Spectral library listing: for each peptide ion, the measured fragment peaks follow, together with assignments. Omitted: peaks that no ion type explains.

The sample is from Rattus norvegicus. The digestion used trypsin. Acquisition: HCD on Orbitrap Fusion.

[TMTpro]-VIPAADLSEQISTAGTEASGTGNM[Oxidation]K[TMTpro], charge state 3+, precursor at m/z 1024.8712
217.082 11 int. SE
240.098 8 int. EQ-H2O
258.108 7 int. EQ
305.214 10 whole tag
345.140 12 int. SEQ
355.161 31 int. PAAD
376.288 9 a1
404.283 35 b1
451.320 23 y1
517.367 100 b2
534.357 8 y2-CH4SO
685.456 18 b4
705.421 10 y4-CH4SO
756.493 16 b5
769.419 8 y4
863.490 11 y6-CH4SO
871.520 52 b6
927.488 8 y6
950.522 11 y7-CH4SO
984.604 24 b7
1014.519 8 y7
1021.559 7 y8-CH4SO
1071.636 11 b8
1085.556 8 y8
1200.678 11 b9
1328.737 9 b10
ID confidence: 0.99